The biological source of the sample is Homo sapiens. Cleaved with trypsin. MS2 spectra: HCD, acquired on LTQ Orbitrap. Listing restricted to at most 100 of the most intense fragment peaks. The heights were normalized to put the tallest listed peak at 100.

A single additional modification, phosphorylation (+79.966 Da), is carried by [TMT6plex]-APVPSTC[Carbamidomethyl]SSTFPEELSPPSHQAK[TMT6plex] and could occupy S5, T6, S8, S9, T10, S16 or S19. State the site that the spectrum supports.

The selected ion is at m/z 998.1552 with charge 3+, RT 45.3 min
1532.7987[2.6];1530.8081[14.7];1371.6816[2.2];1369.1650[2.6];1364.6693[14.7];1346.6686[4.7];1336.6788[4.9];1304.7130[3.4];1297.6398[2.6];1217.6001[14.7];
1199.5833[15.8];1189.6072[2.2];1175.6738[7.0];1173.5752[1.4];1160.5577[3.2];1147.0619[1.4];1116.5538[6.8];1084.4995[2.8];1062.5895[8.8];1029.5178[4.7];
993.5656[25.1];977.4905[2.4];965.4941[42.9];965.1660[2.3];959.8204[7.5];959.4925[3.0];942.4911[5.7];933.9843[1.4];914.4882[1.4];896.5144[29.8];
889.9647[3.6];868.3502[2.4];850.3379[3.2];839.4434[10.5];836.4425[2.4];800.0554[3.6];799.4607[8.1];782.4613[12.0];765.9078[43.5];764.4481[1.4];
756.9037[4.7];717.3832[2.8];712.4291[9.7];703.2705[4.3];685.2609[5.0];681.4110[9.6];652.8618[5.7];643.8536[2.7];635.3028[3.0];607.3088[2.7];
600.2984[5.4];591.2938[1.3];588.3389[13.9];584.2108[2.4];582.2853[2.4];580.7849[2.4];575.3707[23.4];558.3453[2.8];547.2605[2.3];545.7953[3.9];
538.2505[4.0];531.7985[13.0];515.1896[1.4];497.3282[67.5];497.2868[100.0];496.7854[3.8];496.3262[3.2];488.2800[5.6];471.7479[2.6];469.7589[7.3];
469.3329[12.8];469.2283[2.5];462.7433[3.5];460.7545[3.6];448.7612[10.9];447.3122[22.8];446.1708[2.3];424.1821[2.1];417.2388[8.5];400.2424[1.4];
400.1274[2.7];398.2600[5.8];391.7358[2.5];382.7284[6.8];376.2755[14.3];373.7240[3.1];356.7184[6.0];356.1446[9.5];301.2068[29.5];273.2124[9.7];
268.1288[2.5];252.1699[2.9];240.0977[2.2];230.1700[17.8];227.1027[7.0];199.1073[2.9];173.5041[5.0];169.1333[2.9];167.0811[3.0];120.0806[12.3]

Site = S16; peptide = [TMT6plex]-APVPSTC[Carbamidomethyl]SSTFPEELS[Phospho]PPSHQAK[TMT6plex]. y7^2 at 497.2868, y6 at 896.5144 and y7 at 993.5656: consistent with S16, not with S19. There is a fit between y8^2 at 580.7849, b10 at 1217.6001 and b11 at 1364.6693 and S16, and none between y8^2 at 580.7849, b10 at 1217.6001 and b11 at 1364.6693 and T10. Placement on S16 fits b9 at 1116.5538, b10 at 1217.6001 and b11 at 1364.6693; placement on S9 does not.

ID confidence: 99%
Assignments: immonium F at 120.0806 | internal PE-CO at 199.1073 | internal PE at 227.1027 | intact tag at 230.1700 | a1 at 273.2124 | b1 at 301.2068 | internal PEE at 356.1446 | y4^2 at 356.7184 | y1 at 376.2755 | b2 at 398.2600 | internal PSTC[Carbamidomethyl] at 446.1708 | y2 at 447.3122 | y6^2 at 448.7612 | internal PEEL at 469.2283 | a3 at 469.3329 | y7-H2O^2 at 488.2800 | y7^2 at 497.2868 | b3 at 497.3282 | y8-H3PO4^2 at 531.7985 | internal PPSHQ at 547.2605 | y3-NH3 at 558.3453 | y3 at 575.3707 | y8^2 at 580.7849 | y9-H3PO4^2 at 588.3389 | y10-H3PO4^2 at 652.8618 | b5 at 681.4110 | y4 at 712.4291 | y11-H3PO4^2 at 717.3832 | b6-H2O at 764.4481 | y12-H3PO4^2 at 765.9078 | b6 at 782.4613 | y5 at 799.4607 | y13-H3PO4^2 at 839.4434 | y14-H3PO4^2 at 889.9647 | y6 at 896.5144 | b7 at 942.4911 | precursor-H3PO4^3 at 965.4941 | y7 at 993.5656 | b8 at 1029.5178 | y8-H3PO4 at 1062.5895 | b9 at 1116.5538 | y8 at 1160.5577 | y9-H3PO4 at 1175.6738 | a10 at 1189.6072 | b10-H2O at 1199.5833 | b10 at 1217.6001 | y22-H3PO4^2 at 1297.6398 | y10-H3PO4 at 1304.7130 | a11 at 1336.6788 | b11-H2O at 1346.6686 | b11 at 1364.6693 | y12-H3PO4 at 1530.8081